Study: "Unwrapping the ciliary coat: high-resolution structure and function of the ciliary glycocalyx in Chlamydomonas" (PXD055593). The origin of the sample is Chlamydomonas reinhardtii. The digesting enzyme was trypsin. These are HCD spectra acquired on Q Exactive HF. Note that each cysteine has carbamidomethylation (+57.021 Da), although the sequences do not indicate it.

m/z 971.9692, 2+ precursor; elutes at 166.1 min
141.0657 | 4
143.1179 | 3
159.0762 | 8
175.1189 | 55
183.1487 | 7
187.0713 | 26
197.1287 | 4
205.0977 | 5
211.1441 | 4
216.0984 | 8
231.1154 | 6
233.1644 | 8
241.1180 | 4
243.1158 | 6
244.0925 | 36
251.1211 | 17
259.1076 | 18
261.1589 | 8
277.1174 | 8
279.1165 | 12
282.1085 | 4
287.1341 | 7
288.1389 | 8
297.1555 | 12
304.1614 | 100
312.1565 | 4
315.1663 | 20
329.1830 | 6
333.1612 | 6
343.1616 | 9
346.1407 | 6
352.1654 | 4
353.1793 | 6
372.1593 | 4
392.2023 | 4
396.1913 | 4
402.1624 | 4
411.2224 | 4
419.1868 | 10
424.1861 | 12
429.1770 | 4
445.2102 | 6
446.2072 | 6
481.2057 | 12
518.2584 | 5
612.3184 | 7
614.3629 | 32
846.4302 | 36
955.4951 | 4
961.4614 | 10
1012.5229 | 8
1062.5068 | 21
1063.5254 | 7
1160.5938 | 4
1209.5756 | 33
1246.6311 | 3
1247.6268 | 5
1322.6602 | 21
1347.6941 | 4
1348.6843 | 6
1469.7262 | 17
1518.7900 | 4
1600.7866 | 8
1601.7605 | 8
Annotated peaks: y1 (175.1189), y2 (304.1614), y3 (419.1868), y4 (518.2584), y7 (846.4302), y8 (961.4614), y9 (1062.5068), y10 (1209.5756), y11 (1322.6602), y12 (1469.7262), b2 (187.0713), b3 (244.0925), b4 (343.1616), y2-NH3 (287.1341), y3-NH3 (402.1624), a2 (159.0762), a3 (216.0984), a4 (315.1663), internal VM (231.1154), internal FL-CO (233.1644), internal MF-CO (251.1211), internal FL (261.1589), internal MF (279.1165), internal GVM (288.1389), internal SQI (329.1830), internal MFL (392.2023)
Plausible peptides:
1. GEGVMFLFTDSQIVDER (confidence 99%)
Monoisotopic mass: 1941.9142 Da; Mass error: +4.9 ppm